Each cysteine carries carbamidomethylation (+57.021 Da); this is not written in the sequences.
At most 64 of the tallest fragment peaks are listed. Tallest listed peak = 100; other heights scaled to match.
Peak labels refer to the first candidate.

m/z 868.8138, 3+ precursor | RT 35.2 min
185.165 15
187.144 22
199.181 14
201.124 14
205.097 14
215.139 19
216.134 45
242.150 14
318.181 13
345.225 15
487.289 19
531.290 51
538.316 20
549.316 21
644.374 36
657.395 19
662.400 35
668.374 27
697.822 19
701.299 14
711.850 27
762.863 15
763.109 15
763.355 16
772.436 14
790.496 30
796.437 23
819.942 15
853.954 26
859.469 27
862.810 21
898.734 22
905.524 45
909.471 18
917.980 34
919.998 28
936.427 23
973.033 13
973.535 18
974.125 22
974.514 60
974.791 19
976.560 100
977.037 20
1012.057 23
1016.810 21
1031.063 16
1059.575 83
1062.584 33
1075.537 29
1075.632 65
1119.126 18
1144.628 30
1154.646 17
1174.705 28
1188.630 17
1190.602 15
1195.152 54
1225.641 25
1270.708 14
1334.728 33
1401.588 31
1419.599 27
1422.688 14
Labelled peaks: 549.316 y_4, 662.400 y_5, 790.496 y_6, 905.524 y_7, 976.560 y_8, 1075.632 y_9, 538.316 y_9++, 1174.705 y_10, 1334.728 y_11, 796.437 y_14++, 853.954 y_15++, 917.980 y_16++, 974.514 y_17++, 1031.063 y_18++, 1059.575 y_19++, 1144.628 y_21++, 1195.152 y_22++, 216.134 b_2, 487.289 b_5, 657.395 b_7, 1270.708 b_13, 909.471 y_16-NH3++, 862.810 parent-H2O+++, 242.150 LQ internal
Candidate: SKTGLGLLQDSGLCVVADKLNFIR, probability 0.99
Calculated monoisotopic mass: 2603.4105 Da
Cleavages seen: 16 of 23
Source protein: DNA-directed RNA polymerase I subunit RPA2 (POLR1B, Q9H9Y6)
Protein's organism: Homo sapiens
Neutral mass: 2603.420 Da
Order not fixed by the main ion series: S1-K2, G4-L5, S11-L13, N21-R24

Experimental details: Organism(s): Homo sapiens. Conditions of this sample: strain: HEK293T; material: cells; treatment: MAGED2 wild type bait; genotype: MAGED2 wild type. Proteolysis was carried out with trypsin. The data were collected using HCD fragmentation.